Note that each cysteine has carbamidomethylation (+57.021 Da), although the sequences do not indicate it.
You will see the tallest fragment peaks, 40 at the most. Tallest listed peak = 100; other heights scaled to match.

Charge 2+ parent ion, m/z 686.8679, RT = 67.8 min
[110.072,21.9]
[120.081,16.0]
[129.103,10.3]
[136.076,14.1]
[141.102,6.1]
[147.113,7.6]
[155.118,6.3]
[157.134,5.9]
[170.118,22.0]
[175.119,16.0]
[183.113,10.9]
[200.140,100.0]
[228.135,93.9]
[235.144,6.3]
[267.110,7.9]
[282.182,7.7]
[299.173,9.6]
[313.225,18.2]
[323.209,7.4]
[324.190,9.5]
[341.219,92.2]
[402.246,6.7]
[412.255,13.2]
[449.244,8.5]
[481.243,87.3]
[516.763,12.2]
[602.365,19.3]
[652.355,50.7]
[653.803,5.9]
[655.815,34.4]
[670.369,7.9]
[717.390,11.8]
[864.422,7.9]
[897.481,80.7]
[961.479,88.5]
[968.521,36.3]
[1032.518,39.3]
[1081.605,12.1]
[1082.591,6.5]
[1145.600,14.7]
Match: NLLAPM(+15.99)DTVLNR, 99%
Modified residues: oxidation on M6; Formula: C58H101N17O19S; Matched intensity: 76%; Cleavages seen: 8 of 11; Protein: Unhealthy ribosome biogenesis protein 2 homolog (URB2, Q14146); Order taken from the database: N1-L2, T8-V9, L10-N11
Explained peaks: [(175.119, "y1"), (200.140, "a2"), (228.135, "b2"), (282.182, "internal-LAP"), (313.225, "a3"), (323.209, "b3-H2O"), (324.190, "b3-NH3"), (341.219, "b3"), (402.246, "y3"), (412.255, "b4"), (449.244, "y8-CH4SO 2+"), (481.243, "y8 2+"), (516.763, "y9 2+"), (602.365, "y5"), (717.390, "y6"), (864.422, "y7"), (897.481, "y8-CH4SO"), (961.479, "y8"), (968.521, "y9-CH4SO"), (1032.518, "y9"), (1081.605, "y10-CH4SO"), (1145.600, "y10")]

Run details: Sampled organism(s): Homo sapiens. Proteolytic enzyme: trypsin. Fragmentation method: HCD.